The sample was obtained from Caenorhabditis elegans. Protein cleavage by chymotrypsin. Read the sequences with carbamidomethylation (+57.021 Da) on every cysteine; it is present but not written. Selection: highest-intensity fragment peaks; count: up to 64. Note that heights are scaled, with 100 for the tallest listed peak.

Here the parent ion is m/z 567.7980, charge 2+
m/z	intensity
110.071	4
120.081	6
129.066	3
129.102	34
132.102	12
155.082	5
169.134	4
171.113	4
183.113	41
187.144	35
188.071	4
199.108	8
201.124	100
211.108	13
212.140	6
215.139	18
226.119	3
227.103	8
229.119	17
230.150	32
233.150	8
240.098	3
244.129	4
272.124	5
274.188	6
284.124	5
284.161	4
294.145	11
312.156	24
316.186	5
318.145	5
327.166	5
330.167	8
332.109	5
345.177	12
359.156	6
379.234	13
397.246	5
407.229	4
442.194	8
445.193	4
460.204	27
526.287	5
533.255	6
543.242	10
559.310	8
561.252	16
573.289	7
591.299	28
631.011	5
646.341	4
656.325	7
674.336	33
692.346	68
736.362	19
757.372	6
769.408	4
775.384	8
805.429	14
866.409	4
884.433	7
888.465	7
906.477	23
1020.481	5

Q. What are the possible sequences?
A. EVTITKDDTL [99%]

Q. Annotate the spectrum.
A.
m/z 132.10: y1
m/z 201.12: a2
m/z 211.11: b2-H2O
m/z 212.14: int. TK-H2O
m/z 215.14: y2-H2O
m/z 229.12: b2
m/z 230.15: int. TK
m/z 233.15: y2
m/z 244.13: int. KD
m/z 312.16: b3-H2O
m/z 316.19: int. TIT
m/z 327.17: int. TKD-H2O
m/z 330.17: b3
m/z 332.11: int. DDT
m/z 345.18: int. TKD
m/z 359.16: int. KDD
m/z 445.19: y4-H2O
m/z 460.20: int. TKDD
m/z 526.29: b5-H2O
m/z 573.29: y5-H2O
m/z 591.30: y5
m/z 674.34: y6-H2O
m/z 692.35: y6
m/z 769.41: b7-H2O
m/z 805.43: y7
m/z 884.43: b8-H2O
m/z 888.47: y8-H2O
m/z 906.48: y8

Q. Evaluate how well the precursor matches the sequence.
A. Expected m/z 567.7981; deviation -0.1 ppm.

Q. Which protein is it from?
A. Chaperonin homolog Hsp-60, mitochondrial (hsp-60, P50140), residues 338 to 347 (other genes whose proteins hold it: 1).

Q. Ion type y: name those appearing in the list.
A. y1, y2, y5, y6, y7 and y8.

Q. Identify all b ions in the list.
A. b2 and b3.